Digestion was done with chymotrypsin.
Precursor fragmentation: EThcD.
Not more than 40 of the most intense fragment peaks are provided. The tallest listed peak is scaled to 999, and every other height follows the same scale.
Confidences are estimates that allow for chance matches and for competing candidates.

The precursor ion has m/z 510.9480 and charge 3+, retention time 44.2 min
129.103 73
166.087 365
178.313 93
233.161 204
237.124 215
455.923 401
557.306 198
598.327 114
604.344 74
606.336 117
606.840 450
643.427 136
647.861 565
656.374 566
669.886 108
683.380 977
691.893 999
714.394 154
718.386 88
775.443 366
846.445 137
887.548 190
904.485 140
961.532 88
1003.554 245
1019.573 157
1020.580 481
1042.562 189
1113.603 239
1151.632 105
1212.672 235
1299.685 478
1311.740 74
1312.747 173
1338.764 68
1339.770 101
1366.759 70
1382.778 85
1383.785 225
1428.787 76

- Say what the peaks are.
  166.09	y1
237.12	y2
1299.69	z12
714.39	z13^2
598.33	b11^2
647.86	b12^2
683.38	b13^2
233.16	c2
604.34	c5
718.39	c6
846.45	c7
1042.56	c9
1113.60	c10
557.31	c10^2
1212.67	c11
606.84	c11^2
1311.74	c12
656.37	c12^2
1382.78	c13
691.89	c13^2
1428.79	z13+1

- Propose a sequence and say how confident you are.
  SKKENNQVPAVVAF (near certain, 99%)

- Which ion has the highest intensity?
  The signal at m/z 691.893 is annotated c13^2: the first 13 residues (SKKENNQVPAVVA), charge 2+.

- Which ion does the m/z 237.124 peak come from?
  The signal at m/z 237.124 is annotated y2: the last 2 residues (AF), charge 1+.